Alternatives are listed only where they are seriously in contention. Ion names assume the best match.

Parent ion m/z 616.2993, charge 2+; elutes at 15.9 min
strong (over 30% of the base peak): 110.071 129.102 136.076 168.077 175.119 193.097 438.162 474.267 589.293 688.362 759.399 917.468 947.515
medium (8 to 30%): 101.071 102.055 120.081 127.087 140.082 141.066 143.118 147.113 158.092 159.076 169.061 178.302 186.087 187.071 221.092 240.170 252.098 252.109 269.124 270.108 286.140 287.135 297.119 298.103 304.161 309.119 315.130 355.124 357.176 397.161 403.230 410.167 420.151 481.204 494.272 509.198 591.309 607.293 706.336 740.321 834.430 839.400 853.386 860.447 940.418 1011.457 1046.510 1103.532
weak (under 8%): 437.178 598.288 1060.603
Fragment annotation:
175.119	y1
304.161	y2
403.230	y3
474.267	y4
589.293	y5
688.362	y6
759.399	y7
860.447	y8
917.468	y9
1046.510	y10
1103.532	y11
186.087	b2
315.130	b3
168.077	b2-H2O
169.061	b2-NH3
297.119	b3-H2O
298.103	b3-NH3
355.124	b4-NH3
740.321	b8-H2O
101.071	a1
158.092	a2
287.135	a3
607.293	p-H2O(2+)
141.066	int(GT-H2O)
159.076	int(GT)
187.071	int(GE)
286.140	int(AVD)
357.176	int(AVDA)
102.055	Imm-E
Leading candidate: QGEGTAVDAVER
Probability correct: 99%
Alternative assignments: none close
Calculated monoisotopic mass: 1230.5840 Da
Precursor mass error: +0.0 ppm
Bonds covered: 11 of 11
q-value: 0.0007
Neutral mass: 1230.584 Da
Order not shown by the fragments: none

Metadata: The origin of the sample is Scylla paramamosain. Cleaved with trypsin. MS instrument: Orbitrap Fusion Lumos | fragmentation: HCD.